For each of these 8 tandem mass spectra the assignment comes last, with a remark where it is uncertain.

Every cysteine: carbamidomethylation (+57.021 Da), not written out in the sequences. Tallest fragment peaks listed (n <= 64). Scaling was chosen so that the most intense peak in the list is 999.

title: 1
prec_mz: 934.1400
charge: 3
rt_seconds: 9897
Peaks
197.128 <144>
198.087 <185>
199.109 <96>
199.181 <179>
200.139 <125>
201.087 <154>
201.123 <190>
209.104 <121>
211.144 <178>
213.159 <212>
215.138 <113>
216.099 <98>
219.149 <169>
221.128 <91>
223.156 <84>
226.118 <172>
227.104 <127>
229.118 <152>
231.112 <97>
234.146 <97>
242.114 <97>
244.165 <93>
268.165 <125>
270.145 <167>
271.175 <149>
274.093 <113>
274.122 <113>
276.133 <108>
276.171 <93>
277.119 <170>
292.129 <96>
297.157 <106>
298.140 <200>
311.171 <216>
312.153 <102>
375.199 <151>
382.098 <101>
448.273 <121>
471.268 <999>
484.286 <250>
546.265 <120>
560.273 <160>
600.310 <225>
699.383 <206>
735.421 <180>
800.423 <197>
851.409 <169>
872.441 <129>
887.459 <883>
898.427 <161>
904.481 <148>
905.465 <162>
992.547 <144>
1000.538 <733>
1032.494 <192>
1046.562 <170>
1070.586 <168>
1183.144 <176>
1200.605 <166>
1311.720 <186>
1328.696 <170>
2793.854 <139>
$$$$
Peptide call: VFQSSANYAENFIQSIISTVEPAQR via the M+1 peak [0.80]; alternatively VFQSSAN[Deamidated]YAENFIQSIISTVEPAQR [0.05]; alternatively VFQSSANYAEN[Deamidated]FIQSIISTVEPAQR [0.05]
Protein match: Phosphoglucomutase-1 (PGM1, P36871)
Interpreted peaks under the best match: 219.149 (a2), 297.157 (PAQ internal), 298.140 (EPA internal), 375.199 (b3), 471.268 (y4), 600.310 (y5), 699.383 (y6), 800.423 (y7), 887.459 (y8), 1000.538 (y9), 1328.696 (y12)

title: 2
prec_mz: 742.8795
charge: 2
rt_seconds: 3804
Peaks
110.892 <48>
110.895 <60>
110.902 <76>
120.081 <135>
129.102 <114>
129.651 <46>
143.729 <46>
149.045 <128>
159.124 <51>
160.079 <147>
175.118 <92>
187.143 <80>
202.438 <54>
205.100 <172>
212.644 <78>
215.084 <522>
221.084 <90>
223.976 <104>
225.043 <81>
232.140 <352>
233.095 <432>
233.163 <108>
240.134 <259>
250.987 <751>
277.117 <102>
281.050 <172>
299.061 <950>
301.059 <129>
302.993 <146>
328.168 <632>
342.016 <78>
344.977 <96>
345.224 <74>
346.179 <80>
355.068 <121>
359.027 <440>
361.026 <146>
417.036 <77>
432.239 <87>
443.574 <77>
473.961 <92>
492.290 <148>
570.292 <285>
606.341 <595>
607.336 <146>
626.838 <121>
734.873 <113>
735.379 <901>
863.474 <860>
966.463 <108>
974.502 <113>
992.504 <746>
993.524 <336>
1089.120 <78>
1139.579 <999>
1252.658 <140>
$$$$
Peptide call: MTIFEKENFIGR [0.99]
Protein match: Beta-crystallin A3 (CRYBA1, P05813)
Interpreted peaks: 120.081 (Imm-F), 175.118 (y1), 205.100 (a2), 215.084 (b2-H2O), 232.140 (y2), 233.095 (b2), 277.117 (FE internal), 328.168 (b3-H2O), 345.224 (y3), 346.179 (b3), 432.239 (y7^2), 492.290 (y4), 570.292 (y9^2), 606.341 (y5), 626.838 (y10^2), 735.379 (y6), 863.474 (y7), 974.502 (y8-H2O), 992.504 (y8), 1139.579 (y9), 1252.658 (y10)

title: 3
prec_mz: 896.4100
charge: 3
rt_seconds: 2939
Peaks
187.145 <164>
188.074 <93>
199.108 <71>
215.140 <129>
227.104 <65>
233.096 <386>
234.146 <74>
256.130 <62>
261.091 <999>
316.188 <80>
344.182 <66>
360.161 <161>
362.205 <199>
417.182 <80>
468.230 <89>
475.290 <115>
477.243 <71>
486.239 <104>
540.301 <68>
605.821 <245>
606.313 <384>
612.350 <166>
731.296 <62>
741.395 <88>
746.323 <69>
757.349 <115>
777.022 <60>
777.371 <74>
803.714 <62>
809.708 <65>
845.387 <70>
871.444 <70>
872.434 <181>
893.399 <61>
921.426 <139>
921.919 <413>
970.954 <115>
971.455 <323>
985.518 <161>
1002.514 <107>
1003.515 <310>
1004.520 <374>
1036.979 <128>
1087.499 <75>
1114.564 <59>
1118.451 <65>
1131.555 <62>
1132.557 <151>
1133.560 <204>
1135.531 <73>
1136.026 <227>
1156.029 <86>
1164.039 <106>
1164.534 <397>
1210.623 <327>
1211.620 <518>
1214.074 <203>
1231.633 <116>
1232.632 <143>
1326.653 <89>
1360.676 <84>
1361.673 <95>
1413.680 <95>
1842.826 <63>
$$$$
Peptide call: MEVGPTMVGDEQSDPELMQ[Deamidated]HLGASK [0.99]
Protein match: GTP cyclohydrolase 1 feedback regulatory protein (GCHFR, P30047)
Interpreted peaks: 199.108 (PT internal), 227.104 (PE internal), 233.096 (a2), 234.146 (y2), 256.130 (GPT internal), 261.091 (b2), 360.161 (b3), 362.205 (y4), 417.182 (b4), 475.290 (y5), 486.239 (PTMVG internal), 606.313 (y11^2), 612.350 (y6), 741.395 (y7), 746.323 (b7), 845.387 (b8), 872.434 (y8), 893.399 (y16^2), 921.919 (y17^2), 971.455 (y18^2), 985.518 (y9), 1036.979 (y19^2), 1087.499 (y20^2), 1114.564 (y10), 1136.026 (y21^2), 1156.029 (y22-NH3^2), 1164.534 (y22^2), 1211.620 (y11), 1214.074 (y23^2), 1326.653 (y12), 1413.680 (y13), 1842.826 (y17)

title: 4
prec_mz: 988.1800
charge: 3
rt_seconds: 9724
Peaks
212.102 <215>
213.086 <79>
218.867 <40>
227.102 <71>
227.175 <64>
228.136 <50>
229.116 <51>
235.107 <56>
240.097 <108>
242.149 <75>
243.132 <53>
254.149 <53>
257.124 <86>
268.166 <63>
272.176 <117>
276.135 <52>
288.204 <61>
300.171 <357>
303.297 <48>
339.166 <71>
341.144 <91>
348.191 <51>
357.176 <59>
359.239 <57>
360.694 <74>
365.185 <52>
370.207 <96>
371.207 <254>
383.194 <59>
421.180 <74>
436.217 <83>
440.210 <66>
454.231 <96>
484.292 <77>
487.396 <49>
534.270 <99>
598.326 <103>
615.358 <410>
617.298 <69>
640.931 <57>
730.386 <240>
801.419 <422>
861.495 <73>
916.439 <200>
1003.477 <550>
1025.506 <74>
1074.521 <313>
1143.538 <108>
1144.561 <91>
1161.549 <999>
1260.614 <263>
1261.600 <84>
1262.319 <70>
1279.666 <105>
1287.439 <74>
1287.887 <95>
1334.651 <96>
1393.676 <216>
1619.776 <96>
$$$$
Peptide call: LWAYLTIQQLLEQTVSASDADQQALR via the M+1 peak [0.50]; alternatively LWAYLTIQ[Deamidated]QLLEQTVSASDADQQALR [0.15]; alternatively LWAYLTIQQ[Deamidated]LLEQTVSASDADQQALR [0.15]; alternatively LWAYLTIQQLLEQ[Deamidated]TVSASDADQQALR [0.10]
Protein match: Inter-alpha-trypsin inhibitor heavy chain H4 (ITIH4, Q14624)
Interpreted peaks under the best match: 227.175 (LL internal), 235.107 (AY internal), 242.149 (IQ internal), 243.132 (LE internal), 257.124 (QQ internal), 272.176 (a2), 288.204 (y2), 300.171 (b2), 348.191 (AYL internal), 357.176 (y6-NH3^2), 359.239 (y3), 370.207 (IQQ internal), 371.207 (b3), 534.270 (b4), 598.326 (y5-NH3), 615.358 (y5), 730.386 (y6), 801.419 (y7), 861.495 (b7), 916.439 (y8), 1003.477 (y9), 1074.521 (y10), 1143.538 (y11-H2O), 1161.549 (y11), 1260.614 (y12)

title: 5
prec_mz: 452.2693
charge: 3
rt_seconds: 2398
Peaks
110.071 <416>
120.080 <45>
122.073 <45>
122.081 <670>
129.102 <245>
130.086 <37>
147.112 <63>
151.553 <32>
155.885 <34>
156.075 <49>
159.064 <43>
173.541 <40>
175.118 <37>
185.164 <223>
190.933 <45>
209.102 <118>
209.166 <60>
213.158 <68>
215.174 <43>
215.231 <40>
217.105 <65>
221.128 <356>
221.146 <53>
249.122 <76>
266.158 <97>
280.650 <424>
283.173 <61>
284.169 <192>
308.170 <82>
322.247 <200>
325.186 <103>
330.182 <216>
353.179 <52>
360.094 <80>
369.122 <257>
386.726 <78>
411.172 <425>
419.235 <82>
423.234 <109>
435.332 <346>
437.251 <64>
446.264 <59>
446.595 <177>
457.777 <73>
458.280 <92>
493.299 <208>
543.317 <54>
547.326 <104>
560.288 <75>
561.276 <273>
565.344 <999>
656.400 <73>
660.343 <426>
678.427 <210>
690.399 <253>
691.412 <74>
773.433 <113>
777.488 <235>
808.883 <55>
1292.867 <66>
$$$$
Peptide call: QGAIAHVLPALHK [0.99]
Protein match: Protein odd-skipped-related 2 (OSR2, Q8N2R0)
Interpreted peaks: 110.071 (Imm-H), 129.102 (y1-H2O), 130.086 (y1-NH3), 147.112 (y1), 185.164 (VL-CO internal), 209.102 (AH internal), 213.158 (VL internal), 266.158 (y2-H2O), 280.650 (b6-H2O^2), 283.173 (y5^2), 284.169 (y2), 308.170 (AHV internal), 330.182 (b7-H2O^2), 353.179 (b4-NH3), 386.726 (b8-H2O^2), 419.235 (PALH internal), 423.234 (b5-H2O), 446.264 (prec-H2O^3), 446.595 (prec-NH3^3), 457.777 (y8^2), 493.299 (y9^2), 560.288 (b6-H2O), 561.276 (b6-NH3), 565.344 (y5), 660.343 (b7-NH3), 678.427 (y6), 773.433 (b8-NH3), 777.488 (y7)

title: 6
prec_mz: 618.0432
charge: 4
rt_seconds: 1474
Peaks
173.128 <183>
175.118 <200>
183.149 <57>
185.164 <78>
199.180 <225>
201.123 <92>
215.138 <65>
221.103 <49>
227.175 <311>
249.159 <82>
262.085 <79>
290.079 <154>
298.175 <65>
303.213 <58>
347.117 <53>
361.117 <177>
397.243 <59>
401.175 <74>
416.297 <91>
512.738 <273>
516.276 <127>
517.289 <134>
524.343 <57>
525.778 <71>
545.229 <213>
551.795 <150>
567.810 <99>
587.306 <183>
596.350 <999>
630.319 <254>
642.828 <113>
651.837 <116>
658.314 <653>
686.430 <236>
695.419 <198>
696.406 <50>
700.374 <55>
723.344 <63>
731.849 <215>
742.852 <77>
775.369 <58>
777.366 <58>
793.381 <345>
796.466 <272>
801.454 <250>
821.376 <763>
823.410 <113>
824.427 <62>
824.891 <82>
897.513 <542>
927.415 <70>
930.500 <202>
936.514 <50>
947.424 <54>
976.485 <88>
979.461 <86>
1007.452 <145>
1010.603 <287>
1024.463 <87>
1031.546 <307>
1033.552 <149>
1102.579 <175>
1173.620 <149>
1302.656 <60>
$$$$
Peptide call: REDSGLYWCEAATEDGNVLKR [0.99]
Protein match: High affinity immunoglobulin gamma Fc receptor I (FCGR1A, P12314)
Interpreted peaks: 175.118 (y1), 262.085 (CE-CO internal), 290.079 (CE internal), 303.213 (y2), 347.117 (WC internal), 361.117 (CEA internal), 401.175 (b3), 416.297 (y3), 516.276 (y9^2), 545.229 (b5), 551.795 (y10^2), 630.319 (a6), 642.828 (y12-H2O^2), 651.837 (y12^2), 658.314 (b6), 686.430 (y6), 731.849 (y13^2), 793.381 (a7), 801.454 (y7), 821.376 (b7), 824.891 (y14^2), 930.500 (y8), 979.461 (a8), 1007.452 (b8), 1031.546 (y9), 1102.579 (y10), 1173.620 (y11), 1302.656 (y12)

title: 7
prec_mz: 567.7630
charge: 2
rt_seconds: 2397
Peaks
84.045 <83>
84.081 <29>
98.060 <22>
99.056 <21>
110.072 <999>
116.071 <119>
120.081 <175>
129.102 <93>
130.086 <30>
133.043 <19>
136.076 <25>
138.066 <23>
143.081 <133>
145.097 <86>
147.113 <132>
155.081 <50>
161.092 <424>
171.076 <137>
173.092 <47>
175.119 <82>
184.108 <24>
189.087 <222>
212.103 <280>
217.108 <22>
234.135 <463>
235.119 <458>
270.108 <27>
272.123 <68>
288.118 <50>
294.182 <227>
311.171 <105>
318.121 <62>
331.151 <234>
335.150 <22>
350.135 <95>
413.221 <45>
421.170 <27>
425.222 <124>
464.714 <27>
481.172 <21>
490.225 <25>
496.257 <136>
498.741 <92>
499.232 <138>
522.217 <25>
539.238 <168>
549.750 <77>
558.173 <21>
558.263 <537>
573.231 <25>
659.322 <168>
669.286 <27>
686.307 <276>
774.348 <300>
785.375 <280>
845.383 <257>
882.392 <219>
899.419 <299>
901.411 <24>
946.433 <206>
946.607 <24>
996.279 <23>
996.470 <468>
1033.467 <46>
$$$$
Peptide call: HPNVFGFCR via the M+1 peak [0.90]
Protein match: Histidine-rich glycoprotein (HRG, P04196)
Interpreted peaks: 110.072 (Imm-H), 120.081 (Imm-F), 133.043 (Imm-C(cam)), 175.119 (y1), 184.108 (PN-CO internal), 212.103 (PN internal), 217.108 (b2-H2O), 235.119 (b2), 311.171 (PNV internal), 318.121 (y2-NH3), 331.151 (b3-H2O), 335.150 (y2), 490.225 (y8-NH3^2), 498.741 (y8^2), 522.217 (y4-NH3), 539.238 (y4), 558.263 (prec-H2O^2), 669.286 (y5-NH3), 686.307 (y5), 785.375 (y6), 882.392 (y7-NH3), 899.419 (y7), 996.470 (y8)
Probably mixed in: TSTADYAMFK, 2+, precursor 567.76. Ions: 147.113 (y1), 189.087 (b2), 294.182 (y2), 425.222 (y3), 496.257 (y4), 659.322 (y5), 774.348 (y6), 845.383 (y7), 946.433 (y8), 1033.467 (y9)

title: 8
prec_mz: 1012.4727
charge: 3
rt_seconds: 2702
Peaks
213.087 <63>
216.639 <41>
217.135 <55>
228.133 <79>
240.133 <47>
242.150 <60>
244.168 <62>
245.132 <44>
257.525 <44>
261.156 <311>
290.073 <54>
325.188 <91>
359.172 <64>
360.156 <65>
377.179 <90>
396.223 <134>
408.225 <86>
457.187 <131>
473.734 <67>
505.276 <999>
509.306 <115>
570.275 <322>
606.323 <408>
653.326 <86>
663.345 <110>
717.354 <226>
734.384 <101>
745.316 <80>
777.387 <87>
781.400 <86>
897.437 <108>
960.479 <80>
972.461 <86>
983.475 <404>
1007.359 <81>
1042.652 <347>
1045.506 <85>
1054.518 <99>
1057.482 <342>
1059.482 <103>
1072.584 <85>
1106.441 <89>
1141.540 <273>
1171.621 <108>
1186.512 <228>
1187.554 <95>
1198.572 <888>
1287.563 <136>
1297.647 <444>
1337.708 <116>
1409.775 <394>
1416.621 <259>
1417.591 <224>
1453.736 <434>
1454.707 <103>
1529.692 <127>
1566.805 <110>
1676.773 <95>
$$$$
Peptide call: GLNPLN[Deamidated]AYSDLAEFLETECYQTPFNK [0.45]; alternatively GLN[Deamidated]PLNAYSDLAEFLETECYQTPFNK [0.25]; alternatively GLNPLNAYSDLAEFLETECYQTPFNK via the M+1 peak [0.20]
Protein match: Interferon-induced protein with tetratricopeptide repeats 3 (IFIT3, O14879)
Interpreted peaks under the best match: 261.156 (y2), 325.188 (LNP internal), 359.172 (PFN internal), 408.225 (y3), 505.276 (y4), 606.323 (y5), 663.345 (b7-H2O), 717.354 (y6-NH3), 734.384 (y6), 897.437 (y7), 1057.482 (y8), 1141.540 (b11-H2O), 1186.512 (y9), 1287.563 (y10), 1416.621 (y11), 1529.692 (y12), 1676.773 (y13)

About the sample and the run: Sample: Homo sapiens. The peptides come from proteins digested with trypsin. For these spectra the fragmentation method was HCD.